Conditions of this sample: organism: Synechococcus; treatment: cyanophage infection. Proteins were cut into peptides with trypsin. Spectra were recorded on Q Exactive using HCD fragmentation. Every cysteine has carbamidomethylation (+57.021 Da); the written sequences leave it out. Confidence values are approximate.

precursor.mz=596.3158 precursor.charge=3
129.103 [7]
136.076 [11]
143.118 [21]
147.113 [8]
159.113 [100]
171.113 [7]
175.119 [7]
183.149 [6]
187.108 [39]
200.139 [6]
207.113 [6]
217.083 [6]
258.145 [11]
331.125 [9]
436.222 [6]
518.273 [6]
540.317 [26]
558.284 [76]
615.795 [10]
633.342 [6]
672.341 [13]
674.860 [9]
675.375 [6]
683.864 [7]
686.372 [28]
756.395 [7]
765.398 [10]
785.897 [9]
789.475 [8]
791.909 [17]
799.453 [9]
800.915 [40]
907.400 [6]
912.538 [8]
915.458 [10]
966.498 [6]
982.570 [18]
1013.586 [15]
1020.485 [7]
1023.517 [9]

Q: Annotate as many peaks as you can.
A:
y1: 147.113
y6: 686.372
y7: 799.453
y8: 912.538
y9: 1013.586
y11(2+): 633.342
y12(2+): 683.864
y13(2+): 765.398
y14(2+): 800.915
b2: 187.108
b3: 258.145
b14(2+): 756.395
y1-H2O: 129.103
y12-H2O(2+): 674.860
y14-H2O(2+): 791.909
a2: 159.113
internal VA-CO: 143.118
internal VA: 171.113
internal TN(deam): 217.083
immonium Y: 136.076

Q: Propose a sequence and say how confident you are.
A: SVAYTN(deam)HTLLPEALEK
ID confidence: 0.95

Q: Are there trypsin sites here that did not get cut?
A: No, none.